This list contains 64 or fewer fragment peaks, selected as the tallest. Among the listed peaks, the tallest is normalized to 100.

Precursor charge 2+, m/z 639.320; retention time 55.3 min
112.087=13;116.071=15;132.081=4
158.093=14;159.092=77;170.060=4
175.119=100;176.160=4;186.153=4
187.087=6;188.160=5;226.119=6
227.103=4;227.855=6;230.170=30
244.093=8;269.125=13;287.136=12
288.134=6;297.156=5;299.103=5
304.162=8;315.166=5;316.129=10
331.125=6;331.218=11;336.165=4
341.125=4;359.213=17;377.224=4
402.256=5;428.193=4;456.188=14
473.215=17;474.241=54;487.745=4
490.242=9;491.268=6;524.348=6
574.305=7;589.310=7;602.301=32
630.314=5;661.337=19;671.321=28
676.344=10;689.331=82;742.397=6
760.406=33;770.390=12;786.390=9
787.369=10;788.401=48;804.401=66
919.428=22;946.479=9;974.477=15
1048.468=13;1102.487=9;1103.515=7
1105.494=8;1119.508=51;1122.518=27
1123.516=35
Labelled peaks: {"175.12": "y1", "304.16": "y2", "490.24": "y3", "589.31": "y4", "676.34": "y5", "804.40": "y6", "919.43": "y7", "359.21": "b1", "474.24": "b2", "602.30": "b3", "689.33": "b4", "788.40": "b5", "974.48": "b6", "1103.52": "b7", "158.09": "y1-NH3", "287.14": "y2-NH3", "473.22": "y3-NH3", "786.39": "y6-H2O", "787.37": "y6-NH3", "671.32": "b4-H2O", "770.39": "b5-H2O", "331.22": "a1", "574.31": "a3", "661.34": "a4", "760.41": "a5", "946.48": "a6", "630.31": "prec-H2O^2", "244.09": "int DQ", "288.13": "int WE-CO", "297.16": "int QSV-H2O", "315.17": "int QSV", "316.13": "int WE", "331.13": "int DQS", "112.09": "immonium R-NH3", "159.09": "immonium W", "230.17": "whole tag"}
Likeliest peptide: (+229.16)-EDQSVWER (confidence 99%)
Elemental formula: C52[13C]4H85N14[15N]O19 | Matched intensity: 75% | Cleavages seen: 7 of 7 | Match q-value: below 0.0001 | Measured neutral mass: 1276.625 Da | Residues the ladder does not order: none

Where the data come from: Biological source: Drosophila melanogaster. Recorded for this sample: extract: iPOND streptavidin pull-down of EdU-labelled nascent chromatin; multiplexed conditions: EdU pulse and thymidine chase replicates. Digestion was done with trypsin. Peptide fragmentation: HCD.